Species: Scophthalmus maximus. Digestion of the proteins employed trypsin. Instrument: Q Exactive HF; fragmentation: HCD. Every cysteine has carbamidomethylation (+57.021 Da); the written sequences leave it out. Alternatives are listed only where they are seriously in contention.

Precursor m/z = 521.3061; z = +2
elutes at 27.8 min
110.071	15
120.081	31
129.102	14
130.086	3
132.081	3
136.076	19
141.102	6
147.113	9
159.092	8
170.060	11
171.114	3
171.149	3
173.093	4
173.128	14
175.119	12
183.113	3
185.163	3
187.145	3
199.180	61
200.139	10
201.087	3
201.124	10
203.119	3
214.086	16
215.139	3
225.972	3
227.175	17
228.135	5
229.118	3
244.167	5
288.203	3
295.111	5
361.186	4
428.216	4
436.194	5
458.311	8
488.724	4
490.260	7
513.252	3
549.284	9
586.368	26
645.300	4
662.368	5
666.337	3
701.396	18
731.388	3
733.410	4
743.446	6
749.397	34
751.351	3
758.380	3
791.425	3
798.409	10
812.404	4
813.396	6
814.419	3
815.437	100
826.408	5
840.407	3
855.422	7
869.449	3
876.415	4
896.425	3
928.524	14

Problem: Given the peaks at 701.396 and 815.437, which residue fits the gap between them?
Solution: The two peaks differ by 114.041; this matches asparagine (N), residue mass 114.043.

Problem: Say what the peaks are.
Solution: y1 +R = 175.119, y2 +L = 288.203, y4 +GI = 458.311, y6 +GA = 586.368, y7 +D = 701.396, y8 +N = 815.437, y9 +I = 928.524, b2 +II = 227.175, y8-NH3 = 798.409, a2 = 199.180, internal-GI = 171.114, internal-IN-CO = 200.139, internal-IN = 228.135

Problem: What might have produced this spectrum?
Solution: IINDGAGILR (99%)
Probable second peptide in the scan: FM[+15.9949]SILCTR (2+, m/z 522.25): b2 = 295.111, y3 = 436.194, y4 = 549.284, y5 = 662.368, y6 = 749.397